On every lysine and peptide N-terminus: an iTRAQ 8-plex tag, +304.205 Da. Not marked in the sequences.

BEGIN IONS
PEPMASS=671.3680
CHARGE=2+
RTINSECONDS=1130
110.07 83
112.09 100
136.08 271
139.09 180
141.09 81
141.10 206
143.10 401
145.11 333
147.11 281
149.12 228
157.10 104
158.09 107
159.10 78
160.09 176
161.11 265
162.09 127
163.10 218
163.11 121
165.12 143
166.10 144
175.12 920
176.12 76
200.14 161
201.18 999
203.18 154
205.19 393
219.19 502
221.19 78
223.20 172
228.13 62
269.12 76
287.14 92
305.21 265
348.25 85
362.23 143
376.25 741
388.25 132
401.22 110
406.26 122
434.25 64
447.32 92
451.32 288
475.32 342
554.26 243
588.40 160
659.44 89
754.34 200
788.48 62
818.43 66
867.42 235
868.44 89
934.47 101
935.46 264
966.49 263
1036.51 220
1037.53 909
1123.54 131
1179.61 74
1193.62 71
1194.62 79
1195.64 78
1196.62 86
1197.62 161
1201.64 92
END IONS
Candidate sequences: {"AVIAESYER": "99%"}
Theoretical neutral mass: 1340.7243 Da | Error: -2.1 ppm | Explained intensity: 32% | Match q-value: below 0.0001 | Protein match: Cytoplasmic aconitate hydratase (A0A3Q1G6C3) | Residues: 798-806 | Measured neutral mass: 1340.721 Da
Peak assignments: 175.12 is y1, 554.26 is y4, 754.34 is y6, 867.42 is y7, 966.49 is y8, 376.25 is b1, 475.32 is b2, 588.40 is b3, 659.44 is b4, 788.48 is b5, 158.09 is y1-NH3, 287.14 is y2-NH3, 348.25 is a1, 447.32 is a2, 112.09 is R-NH3 immonium, 136.08 is Y immonium, 305.21 is cleaved tag

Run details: The material is from Acanthochromis polyacanthus. Conditions of this sample: material: whole brain; time: juvenile, 5 weeks old; extract: protein, tryptic peptides, SCX fractionated; mixed channels: control and elevated CO2 (short-term, long-term, inter-generational) for sensitive and tolerant parental phenotypes. Peptides were generated by digestion with trypsin. Which instrument? Q Exactive HF.